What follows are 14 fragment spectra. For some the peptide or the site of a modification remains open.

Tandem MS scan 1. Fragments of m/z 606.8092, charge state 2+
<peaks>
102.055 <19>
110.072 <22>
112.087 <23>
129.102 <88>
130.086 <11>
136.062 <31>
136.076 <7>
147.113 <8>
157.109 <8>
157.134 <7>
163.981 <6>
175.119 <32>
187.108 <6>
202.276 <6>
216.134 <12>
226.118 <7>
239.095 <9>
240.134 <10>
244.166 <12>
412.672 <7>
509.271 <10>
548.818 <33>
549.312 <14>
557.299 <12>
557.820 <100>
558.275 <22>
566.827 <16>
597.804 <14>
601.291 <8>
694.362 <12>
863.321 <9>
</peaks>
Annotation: no assignments
Proposed peptide: no reliable match
Precursor neutral mass: 1211.604 Da

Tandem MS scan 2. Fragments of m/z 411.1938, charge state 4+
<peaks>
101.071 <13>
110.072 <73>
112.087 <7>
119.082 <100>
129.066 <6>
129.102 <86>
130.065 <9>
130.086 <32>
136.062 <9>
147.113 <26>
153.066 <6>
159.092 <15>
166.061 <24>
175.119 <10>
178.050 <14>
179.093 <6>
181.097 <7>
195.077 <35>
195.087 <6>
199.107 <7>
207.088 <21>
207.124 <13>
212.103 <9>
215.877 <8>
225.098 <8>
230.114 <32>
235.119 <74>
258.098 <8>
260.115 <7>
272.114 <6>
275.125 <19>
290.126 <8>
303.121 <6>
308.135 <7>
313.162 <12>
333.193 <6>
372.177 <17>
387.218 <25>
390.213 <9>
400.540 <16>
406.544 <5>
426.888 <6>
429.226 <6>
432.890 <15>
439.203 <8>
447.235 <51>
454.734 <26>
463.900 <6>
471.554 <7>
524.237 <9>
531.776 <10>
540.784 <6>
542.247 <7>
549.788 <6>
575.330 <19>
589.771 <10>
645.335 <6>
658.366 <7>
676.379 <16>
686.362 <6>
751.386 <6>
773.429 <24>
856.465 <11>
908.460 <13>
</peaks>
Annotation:
147.113: y1 +K
333.193: y2 +W
390.213: y3 +G
447.235: y4 +G
575.330: y5 +K
676.379: y6 +T
773.429: y7 +P
387.218: y7(2+)
589.771: y10(2+) +HST[Phospho]
439.203: y11(3+) +H
471.554: y12(3+) +P
230.114: b2 +TQ
129.102: y1-18
130.086: y1-17
429.226: y4-18
658.366: y6-18
856.465: y8-98
540.784: y10-98(2+)
212.103: b2-18
372.177: internal PHH
101.071: imm(Q)
110.072: imm(H)
159.092: imm(W)
Proposed peptide: TQPHHST[Phospho]PTKGGWK (fair, 75%); alternatively TQPHHS[Phospho]TPTKGGWK (speculative, 20%)
The peaks do not settle the modification site.
Organism: Homo sapiens
Precursor neutral mass: 1640.746 Da

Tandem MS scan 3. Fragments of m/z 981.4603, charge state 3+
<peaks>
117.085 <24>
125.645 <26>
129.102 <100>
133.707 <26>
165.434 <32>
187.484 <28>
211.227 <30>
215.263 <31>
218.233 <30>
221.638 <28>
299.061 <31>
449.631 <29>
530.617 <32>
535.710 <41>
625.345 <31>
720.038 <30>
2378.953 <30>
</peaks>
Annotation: no assignments
Proposed peptide: no reliable match
Precursor neutral mass: 2941.359 Da

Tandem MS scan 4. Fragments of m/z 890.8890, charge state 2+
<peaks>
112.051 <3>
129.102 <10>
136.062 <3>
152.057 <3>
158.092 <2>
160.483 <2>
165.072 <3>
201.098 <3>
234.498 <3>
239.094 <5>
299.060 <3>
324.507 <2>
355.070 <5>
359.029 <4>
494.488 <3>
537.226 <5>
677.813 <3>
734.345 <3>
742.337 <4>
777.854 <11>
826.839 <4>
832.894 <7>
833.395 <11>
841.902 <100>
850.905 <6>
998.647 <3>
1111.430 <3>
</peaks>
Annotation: no assignments
Proposed peptide: no peptide assigned
Precursor neutral mass: 1779.763 Da

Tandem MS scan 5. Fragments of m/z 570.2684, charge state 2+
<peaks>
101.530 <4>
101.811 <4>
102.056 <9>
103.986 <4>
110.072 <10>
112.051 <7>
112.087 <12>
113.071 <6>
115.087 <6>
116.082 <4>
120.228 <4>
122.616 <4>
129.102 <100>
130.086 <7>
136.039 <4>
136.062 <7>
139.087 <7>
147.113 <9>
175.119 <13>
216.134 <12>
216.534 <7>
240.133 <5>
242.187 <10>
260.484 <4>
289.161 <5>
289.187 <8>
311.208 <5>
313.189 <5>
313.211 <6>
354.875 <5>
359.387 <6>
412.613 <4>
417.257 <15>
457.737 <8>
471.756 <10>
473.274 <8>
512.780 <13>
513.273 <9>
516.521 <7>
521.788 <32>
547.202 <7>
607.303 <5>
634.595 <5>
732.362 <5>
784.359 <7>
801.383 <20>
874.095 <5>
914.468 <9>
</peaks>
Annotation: no assignments
Proposed peptide: no peptide assigned
Precursor neutral mass: 1138.522 Da

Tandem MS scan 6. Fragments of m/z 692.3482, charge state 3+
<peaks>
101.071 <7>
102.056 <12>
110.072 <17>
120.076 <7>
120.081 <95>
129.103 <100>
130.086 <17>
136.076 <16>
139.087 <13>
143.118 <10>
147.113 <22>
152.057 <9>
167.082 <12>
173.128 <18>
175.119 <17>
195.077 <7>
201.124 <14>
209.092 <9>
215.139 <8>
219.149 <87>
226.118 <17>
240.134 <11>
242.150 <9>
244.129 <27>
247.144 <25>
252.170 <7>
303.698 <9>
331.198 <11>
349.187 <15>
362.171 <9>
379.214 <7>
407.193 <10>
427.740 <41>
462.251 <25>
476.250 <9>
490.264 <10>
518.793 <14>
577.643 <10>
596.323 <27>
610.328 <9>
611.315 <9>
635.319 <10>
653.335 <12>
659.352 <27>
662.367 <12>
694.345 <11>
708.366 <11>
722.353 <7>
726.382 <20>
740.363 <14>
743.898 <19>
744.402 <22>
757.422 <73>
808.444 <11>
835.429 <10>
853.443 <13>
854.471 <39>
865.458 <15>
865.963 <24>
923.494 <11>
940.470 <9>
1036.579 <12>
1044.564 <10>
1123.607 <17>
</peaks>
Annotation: no assignments
Proposed peptide: no peptide assigned
Precursor neutral mass: 2074.023 Da

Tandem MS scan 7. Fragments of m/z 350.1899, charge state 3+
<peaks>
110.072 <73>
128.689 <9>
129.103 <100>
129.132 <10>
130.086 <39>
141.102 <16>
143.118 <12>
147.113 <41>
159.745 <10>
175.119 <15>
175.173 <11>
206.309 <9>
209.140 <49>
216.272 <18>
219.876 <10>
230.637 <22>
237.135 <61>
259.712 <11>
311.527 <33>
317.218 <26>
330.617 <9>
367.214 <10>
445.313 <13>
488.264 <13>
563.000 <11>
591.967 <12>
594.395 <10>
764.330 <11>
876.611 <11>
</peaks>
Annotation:
147.113: y1 +K
317.218: y3 +GI
445.313: y4 +K
237.135: b2 +HV
129.103: y1-18
130.086: y1-17
209.140: a2
110.072: imm(H)
Proposed peptide: HVS[Phospho]SLKGIK (tentative, 50%); alternatively HVSS[Phospho]LKGIK (tentative, 45%)
The peaks do not settle the modification site.
Organism: Homo sapiens
Precursor neutral mass: 1047.548 Da

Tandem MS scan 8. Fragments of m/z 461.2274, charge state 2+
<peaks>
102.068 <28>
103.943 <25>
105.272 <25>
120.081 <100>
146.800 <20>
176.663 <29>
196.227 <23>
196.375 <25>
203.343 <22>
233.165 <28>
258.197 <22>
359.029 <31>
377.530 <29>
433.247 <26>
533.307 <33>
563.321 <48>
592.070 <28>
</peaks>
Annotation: no assignments
Proposed peptide: none found
Precursor neutral mass: 920.440 Da

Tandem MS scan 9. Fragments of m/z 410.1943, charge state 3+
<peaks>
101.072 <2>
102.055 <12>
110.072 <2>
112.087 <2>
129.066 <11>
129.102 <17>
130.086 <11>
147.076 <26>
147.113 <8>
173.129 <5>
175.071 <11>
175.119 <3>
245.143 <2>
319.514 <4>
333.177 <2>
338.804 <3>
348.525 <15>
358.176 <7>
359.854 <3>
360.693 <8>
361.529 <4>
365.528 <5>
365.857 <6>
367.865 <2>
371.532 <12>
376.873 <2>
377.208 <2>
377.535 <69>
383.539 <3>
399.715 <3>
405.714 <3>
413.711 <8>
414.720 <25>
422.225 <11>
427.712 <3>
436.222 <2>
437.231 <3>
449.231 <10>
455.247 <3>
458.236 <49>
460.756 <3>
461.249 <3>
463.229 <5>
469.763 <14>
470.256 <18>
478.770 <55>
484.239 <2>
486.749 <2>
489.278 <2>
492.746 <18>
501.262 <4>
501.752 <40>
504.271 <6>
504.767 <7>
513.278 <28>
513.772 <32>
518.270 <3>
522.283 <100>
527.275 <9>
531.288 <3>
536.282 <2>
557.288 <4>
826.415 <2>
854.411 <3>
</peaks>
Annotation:
147.113: y1 +K
333.177: y3 +GE
489.278: y4 +R
245.143: y4(2+)
175.071: b2 +SS
129.102: y1-18
130.086: y1-17
422.225: y7-98(2+)
478.770: y8-98(2+)
522.283: y9-98(2+)
513.278: b5-98
399.715: b7-98(2+)
492.746: b9-98(2+)
147.076: a2
377.535: precursor-98(3+)
102.055: imm(E)
112.087: imm(R-17)
Proposed peptide: SSLS[Phospho]RERGEK (firm, 99%)
Chemical formula: C45H82N17O21P
Explained intensity: 51%
Organism: Homo sapiens
Precursor neutral mass: 1227.561 Da

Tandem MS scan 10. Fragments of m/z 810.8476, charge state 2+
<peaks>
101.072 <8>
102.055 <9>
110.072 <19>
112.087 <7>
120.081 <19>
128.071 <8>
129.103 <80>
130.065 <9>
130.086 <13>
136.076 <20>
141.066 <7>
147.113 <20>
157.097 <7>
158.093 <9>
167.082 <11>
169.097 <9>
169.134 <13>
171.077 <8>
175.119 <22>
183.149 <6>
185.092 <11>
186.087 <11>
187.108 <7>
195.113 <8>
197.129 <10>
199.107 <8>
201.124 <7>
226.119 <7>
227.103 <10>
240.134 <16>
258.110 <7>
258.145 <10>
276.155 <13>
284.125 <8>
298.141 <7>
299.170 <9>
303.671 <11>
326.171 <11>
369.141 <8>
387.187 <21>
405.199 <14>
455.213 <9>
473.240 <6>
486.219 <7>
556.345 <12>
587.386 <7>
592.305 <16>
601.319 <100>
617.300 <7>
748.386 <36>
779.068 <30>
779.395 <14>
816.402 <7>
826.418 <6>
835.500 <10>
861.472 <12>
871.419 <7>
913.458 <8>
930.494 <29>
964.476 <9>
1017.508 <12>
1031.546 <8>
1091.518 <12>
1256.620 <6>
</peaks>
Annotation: no assignments
Proposed peptide: no peptide assigned
Precursor neutral mass: 1619.681 Da

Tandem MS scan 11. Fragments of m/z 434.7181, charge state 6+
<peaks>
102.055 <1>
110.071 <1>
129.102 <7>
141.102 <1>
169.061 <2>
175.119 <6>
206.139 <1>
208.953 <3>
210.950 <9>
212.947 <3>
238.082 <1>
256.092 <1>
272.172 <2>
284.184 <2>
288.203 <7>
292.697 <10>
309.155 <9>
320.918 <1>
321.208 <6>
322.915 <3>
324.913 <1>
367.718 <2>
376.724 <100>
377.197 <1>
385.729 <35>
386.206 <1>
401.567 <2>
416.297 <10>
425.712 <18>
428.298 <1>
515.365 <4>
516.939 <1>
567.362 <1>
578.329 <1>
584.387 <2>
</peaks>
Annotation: no assignments
Proposed peptide: no confident match
Precursor neutral mass: 2602.265 Da

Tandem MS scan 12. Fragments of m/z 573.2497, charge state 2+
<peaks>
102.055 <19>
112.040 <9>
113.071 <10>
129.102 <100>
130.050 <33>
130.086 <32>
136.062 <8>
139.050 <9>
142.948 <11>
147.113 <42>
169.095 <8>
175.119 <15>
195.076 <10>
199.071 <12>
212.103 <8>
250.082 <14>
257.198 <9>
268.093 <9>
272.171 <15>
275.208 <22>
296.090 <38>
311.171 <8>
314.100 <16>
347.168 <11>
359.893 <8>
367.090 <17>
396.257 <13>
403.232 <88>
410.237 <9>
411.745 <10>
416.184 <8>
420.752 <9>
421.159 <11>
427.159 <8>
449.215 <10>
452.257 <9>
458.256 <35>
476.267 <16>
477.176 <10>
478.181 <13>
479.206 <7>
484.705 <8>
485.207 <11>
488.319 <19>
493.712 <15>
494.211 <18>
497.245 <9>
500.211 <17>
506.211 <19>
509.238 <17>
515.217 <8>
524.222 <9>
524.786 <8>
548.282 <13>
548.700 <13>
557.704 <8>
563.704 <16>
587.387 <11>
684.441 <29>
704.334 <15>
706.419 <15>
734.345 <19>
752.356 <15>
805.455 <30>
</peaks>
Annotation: no assignments
Proposed peptide: no peptide assigned
Precursor neutral mass: 1144.485 Da

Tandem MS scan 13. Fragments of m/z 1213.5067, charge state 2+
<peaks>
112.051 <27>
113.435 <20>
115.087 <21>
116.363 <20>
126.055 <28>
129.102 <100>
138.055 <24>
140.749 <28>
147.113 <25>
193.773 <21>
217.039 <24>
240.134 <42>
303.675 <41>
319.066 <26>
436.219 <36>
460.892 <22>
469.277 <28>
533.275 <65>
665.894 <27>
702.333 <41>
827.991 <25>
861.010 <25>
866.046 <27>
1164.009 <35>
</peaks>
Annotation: no assignments
Proposed peptide: unknown
Precursor neutral mass: 2424.999 Da

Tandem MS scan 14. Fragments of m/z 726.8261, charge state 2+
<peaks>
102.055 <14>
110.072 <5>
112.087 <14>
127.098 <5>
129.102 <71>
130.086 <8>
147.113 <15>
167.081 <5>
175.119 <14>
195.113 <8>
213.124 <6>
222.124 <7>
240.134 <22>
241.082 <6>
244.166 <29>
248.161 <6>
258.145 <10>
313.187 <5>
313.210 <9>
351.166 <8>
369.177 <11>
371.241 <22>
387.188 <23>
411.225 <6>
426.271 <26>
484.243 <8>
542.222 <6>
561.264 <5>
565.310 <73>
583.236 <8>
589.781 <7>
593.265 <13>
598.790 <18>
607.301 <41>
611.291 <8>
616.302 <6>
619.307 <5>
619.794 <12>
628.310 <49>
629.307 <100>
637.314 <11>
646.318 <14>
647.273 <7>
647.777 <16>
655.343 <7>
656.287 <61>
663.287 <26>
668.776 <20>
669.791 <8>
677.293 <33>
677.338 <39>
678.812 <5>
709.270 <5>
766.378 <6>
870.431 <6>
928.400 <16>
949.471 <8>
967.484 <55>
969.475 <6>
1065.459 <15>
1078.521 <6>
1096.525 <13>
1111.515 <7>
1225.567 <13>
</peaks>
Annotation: no assignments
Proposed peptide: unknown
Precursor neutral mass: 1451.638 Da

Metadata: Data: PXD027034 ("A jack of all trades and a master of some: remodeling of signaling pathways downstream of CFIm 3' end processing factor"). Sample from Homo sapiens. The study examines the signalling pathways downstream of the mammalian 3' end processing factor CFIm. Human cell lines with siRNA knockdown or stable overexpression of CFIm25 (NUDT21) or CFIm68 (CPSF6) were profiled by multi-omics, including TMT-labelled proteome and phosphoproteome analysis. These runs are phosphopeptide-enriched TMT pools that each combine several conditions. Instrument | Q Exactive HF.